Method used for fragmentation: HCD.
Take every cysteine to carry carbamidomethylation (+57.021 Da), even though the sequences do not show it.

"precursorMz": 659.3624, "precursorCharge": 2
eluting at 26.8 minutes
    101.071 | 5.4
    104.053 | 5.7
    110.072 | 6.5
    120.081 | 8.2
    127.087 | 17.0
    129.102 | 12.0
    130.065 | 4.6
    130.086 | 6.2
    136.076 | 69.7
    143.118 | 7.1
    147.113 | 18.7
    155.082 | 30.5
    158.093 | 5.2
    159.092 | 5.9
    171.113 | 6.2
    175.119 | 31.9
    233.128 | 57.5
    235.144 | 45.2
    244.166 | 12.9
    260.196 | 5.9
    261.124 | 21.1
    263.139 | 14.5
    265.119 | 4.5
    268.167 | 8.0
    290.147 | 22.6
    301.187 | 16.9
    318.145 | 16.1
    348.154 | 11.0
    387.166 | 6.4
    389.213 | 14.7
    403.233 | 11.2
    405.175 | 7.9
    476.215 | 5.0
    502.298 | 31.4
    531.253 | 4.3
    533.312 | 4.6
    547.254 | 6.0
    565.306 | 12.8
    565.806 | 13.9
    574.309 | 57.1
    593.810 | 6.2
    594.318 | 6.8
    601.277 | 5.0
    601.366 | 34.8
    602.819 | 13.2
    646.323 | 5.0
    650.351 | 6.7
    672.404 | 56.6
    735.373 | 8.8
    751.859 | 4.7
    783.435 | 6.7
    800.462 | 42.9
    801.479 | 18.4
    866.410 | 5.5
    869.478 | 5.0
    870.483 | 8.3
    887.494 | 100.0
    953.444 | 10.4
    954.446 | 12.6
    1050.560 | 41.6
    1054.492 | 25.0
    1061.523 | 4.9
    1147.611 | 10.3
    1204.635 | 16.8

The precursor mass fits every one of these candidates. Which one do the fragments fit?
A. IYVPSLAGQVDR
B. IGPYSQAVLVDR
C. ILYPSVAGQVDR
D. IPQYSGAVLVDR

IGPYSQAVLVDR, labeled B. Counting the matched b and y ions gives 5 for A, 16 for B, 5 for C and 9 for D.

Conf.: firm
Peak assignments: 887.494 y8, 136.076 immonium Y, 233.128 int. PY-CO, 574.309 y10^2+, 672.404 y6, 800.462 y7, 1050.560 y9, 601.366 y5, 175.119 y1, 502.298 y4, 155.082 int. GP, 290.147 y2, 261.124 int. PY, 127.087 int. GP-CO, 1204.635 y11, 318.145 int. GPY, 389.213 y3, 565.806 y10-H2O^2+ isotope, 602.819 y11^2+, 565.306 y10-H2O^2+, 348.154 int. PYS, 1147.611 y10, 268.167 b3, 405.175 int. GPYS, 143.118 a2, 650.351 prec-H2O^2+, 783.435 y7-NH3, 593.810 y11-H2O^2+, 171.113 b2, 547.254 int. PYSQA, 101.071 immonium Q, 158.093 y1-NH3, 476.215 int. PYSQ, 646.323 b6, 869.478 y8-H2O